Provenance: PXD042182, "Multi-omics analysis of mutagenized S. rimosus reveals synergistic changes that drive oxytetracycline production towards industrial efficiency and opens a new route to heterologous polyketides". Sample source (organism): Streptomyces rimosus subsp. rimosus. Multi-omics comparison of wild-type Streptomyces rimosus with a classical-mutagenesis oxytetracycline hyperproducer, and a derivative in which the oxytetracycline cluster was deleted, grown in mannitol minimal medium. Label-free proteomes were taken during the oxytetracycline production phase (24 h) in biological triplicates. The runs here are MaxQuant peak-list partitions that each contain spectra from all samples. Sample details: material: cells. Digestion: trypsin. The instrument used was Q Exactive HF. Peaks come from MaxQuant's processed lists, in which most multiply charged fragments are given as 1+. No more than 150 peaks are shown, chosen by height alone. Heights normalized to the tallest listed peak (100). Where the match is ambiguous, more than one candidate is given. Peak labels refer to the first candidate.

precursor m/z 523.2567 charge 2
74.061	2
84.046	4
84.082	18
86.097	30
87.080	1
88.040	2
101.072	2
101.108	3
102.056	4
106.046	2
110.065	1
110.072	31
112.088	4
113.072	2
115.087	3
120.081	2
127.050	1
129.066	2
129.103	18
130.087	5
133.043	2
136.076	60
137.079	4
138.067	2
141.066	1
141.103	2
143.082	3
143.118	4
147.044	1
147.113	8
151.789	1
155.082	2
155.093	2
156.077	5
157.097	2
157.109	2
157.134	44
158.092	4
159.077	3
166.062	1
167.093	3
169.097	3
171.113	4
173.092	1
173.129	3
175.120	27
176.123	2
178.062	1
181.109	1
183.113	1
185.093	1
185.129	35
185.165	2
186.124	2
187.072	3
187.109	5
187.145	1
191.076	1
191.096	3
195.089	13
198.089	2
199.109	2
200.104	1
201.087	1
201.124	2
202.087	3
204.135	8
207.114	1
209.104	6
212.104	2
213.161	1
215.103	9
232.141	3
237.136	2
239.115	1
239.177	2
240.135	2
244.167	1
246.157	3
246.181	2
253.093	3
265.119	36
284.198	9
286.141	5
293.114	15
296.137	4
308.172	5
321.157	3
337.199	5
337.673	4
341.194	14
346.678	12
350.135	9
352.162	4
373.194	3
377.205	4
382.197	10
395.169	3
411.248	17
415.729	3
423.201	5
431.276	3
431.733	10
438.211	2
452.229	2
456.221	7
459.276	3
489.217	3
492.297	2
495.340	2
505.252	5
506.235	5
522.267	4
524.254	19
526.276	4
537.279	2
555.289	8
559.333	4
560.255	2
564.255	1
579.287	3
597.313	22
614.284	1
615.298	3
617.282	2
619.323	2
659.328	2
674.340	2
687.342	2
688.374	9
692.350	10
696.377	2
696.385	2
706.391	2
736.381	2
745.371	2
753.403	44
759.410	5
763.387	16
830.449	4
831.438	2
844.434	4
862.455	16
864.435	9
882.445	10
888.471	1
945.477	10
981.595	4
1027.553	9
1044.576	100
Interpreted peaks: 175.120 = y1; 411.248 = y3; 526.276 = y4; 597.313 = y5; 696.385 = y6; 753.403 = y7; 377.205 = y7²⁺; 882.445 = y8; 293.114 = b2; 350.135 = b3; 157.109 = y1-H2O; 158.092 = y1-NH3; 736.381 = y7-NH3; 864.435 = y8-H2O; 265.119 = a2; 286.141 = int. EGV; 352.162 = int. DHV; 423.201 = int. VADH; 84.046 = immonium E-H2O; 88.040 = immonium D; 102.056 = immonium E; 110.072 = immonium H; 112.088 = immonium R-NH3; 136.076 = immonium Y; 137.079 = immonium Y 13C; 176.123 = y1 13C
Match: YEGVADHVR [99%]
Theoretical neutral mass: 1044.4989 Da | Bonds covered: 7 of 8 | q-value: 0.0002 | Protein's organism: Streptomyces rimosus